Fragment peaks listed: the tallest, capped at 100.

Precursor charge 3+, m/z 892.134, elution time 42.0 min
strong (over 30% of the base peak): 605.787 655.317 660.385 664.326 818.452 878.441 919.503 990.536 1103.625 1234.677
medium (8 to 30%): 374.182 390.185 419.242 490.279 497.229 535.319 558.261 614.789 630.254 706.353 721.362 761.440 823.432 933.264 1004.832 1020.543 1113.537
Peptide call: EMLMPKDPNATVIMLATGTGIAPFR
Reliability: very likely, 90%
PTMs: none
Formula: C118H196N30O34S3
Share of listed intensity explained: 72%
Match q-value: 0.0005
Measured neutral mass: 2673.380 Da
Marked peaks: y3 419.242, y4 490.279, b11-H2O 2+ 605.787, b11 2+ 614.789, b12-H2O 2+ 655.317, y6 660.385, b12 2+ 664.326, y7 761.440, y8 818.452, b16 2+ 878.441, y9 919.503, y10 990.536, y11 1103.625, y12 1234.677

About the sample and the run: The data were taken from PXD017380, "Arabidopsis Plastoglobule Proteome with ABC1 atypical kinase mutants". Sample species: Arabidopsis thaliana. The sample: strain: Col-0; time: 2.5 weeks growth; medium: soil, 16 hour photoperiod. Digestion enzyme: trypsin. The spectra were recorded on Q Exactive.